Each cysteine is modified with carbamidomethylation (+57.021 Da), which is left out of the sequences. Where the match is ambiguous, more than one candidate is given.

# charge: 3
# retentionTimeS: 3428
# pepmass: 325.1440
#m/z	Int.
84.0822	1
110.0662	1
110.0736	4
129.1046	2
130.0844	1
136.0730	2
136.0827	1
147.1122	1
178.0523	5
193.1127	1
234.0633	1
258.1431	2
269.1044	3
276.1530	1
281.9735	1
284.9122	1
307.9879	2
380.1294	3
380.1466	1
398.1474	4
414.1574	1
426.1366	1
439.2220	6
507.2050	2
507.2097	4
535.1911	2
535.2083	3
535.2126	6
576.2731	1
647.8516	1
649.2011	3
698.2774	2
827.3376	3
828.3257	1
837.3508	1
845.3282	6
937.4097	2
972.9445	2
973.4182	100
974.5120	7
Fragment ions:
147.1122  y_1
276.1530  y_2
439.2220  y_3
576.2731  y_4
269.1044  b_2
398.1474  b_3
535.2083  b_4
698.2774  b_5
414.1574  b_6(2+)
130.0844  y_1-NH3
258.1431  y_2-H2O
507.2097  a_4
973.4182  precursor
110.0736  immonium H
136.0730  immonium Y
Interpretation: HMEHYEK 99%
Chemical formula: C42H60N12O13S
Precursor mass error: -2.2 ppm
Share of listed intensity explained: 70%
Cleavages seen: 5 of 6
Observed mass: 972.410 Da
Stretches of unproven order: H1-M2

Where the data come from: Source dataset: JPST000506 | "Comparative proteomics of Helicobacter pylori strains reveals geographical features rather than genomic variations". The proteins were cleaved with trypsin.